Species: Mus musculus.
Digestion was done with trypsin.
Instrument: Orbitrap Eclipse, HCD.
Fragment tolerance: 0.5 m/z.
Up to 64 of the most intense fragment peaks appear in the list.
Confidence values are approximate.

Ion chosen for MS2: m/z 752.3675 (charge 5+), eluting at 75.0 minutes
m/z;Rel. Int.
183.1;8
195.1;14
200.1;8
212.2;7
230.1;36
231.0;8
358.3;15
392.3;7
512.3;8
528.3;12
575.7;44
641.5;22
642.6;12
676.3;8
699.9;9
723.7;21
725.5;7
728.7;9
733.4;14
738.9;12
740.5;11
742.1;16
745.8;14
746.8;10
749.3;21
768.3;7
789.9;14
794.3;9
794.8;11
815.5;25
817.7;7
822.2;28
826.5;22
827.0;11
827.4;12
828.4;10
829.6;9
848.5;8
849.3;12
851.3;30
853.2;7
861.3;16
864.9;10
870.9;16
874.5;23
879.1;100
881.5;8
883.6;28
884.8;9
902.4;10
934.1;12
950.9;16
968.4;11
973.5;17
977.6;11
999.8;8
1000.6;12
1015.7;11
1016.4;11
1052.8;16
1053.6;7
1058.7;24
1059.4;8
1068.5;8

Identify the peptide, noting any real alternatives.
TQQVEQDMFAHPYQYELDHFTPPQSVLQRPK - very high, 99%

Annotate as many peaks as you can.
{"528.3": "y4", "641.5": "y5", "740.5": "y6", "1052.8": "y9", "575.7": "y10(2+)", "768.3": "y13(2+)", "728.7": "y18(3+)", "815.5": "y20(3+)", "1015.7": "y25(3+)", "230.1": "b2", "358.3": "b3", "934.1": "b15(2+)", "212.2": "b2-H2O", "642.6": "y5 M+1"}

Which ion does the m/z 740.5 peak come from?
m/z 740.5 is due to y6, that is, the last 6 residues (VLQRPK), charge 1+.

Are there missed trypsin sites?
No site was missed.